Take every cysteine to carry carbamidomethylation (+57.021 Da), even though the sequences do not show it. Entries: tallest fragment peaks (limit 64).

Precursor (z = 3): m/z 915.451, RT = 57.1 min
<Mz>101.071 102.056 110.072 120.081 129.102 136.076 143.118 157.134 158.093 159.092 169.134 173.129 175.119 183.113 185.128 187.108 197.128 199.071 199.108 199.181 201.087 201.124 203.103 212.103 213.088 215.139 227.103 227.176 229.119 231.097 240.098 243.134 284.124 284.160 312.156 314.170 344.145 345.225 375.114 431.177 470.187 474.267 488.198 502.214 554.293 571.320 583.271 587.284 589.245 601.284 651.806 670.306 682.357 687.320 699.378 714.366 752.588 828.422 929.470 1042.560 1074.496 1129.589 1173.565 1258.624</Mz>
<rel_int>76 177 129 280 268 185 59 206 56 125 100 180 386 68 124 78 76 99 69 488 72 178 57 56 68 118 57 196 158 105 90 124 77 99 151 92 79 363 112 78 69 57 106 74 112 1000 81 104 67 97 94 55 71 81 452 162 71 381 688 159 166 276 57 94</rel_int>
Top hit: LIGSDDISASDVEALESLTEQPEGLR
P(correct): 0.99
Also possible: none close
Matched intensity: 76%
Bonds covered: 15 of 25
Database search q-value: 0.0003
Order not fixed by the main ion series: G3-D6, S8-D11, E13-L15, G24-L25
Fragment ions: 101.07 [immonium Q], 102.06 [immonium E], 157.13 [internal AL-CO], 158.09 [y1-NH3], 173.13 [internal IS-CO], 175.12 [y1], 183.11 [internal IS-H2O], 185.13 [internal AL], 197.13 [internal LT-H2O], 199.11 [internal PE-CO], 199.18 [a2], 201.09 [internal EA], 201.12 [internal IS], 203.10 [internal TE-CO], 213.09 [internal TE-H2O], 215.14 [internal LT], 227.10 [internal PE], 227.18 [b2], 229.12 [internal DI], 231.10 [internal TE], 243.13 [internal LE], 284.12 [internal PEG], 314.17 [internal EAL], 344.15 [internal DDI], 345.23 [y3], 375.11 [internal GSDD], 431.18 [internal SDDI], 474.27 [y4], 554.29 [y5-NH3], 571.32 [y5], 583.27 [b6-H2O], 601.28 [b6], 682.36 [y6-NH3], 699.38 [y6], 714.37 [b7], 828.42 [y7], 929.47 [y8], 1042.56 [y9], 1074.50 [b11], 1129.59 [y10], 1173.57 [b12], 1258.62 [y11]

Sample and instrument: The sample was obtained from Macrostomum lignano. Sample details: strain: DV1. Digestion protease: trypsin. Peptides were fragmented with HCD and the spectra were recorded on Q Exactive.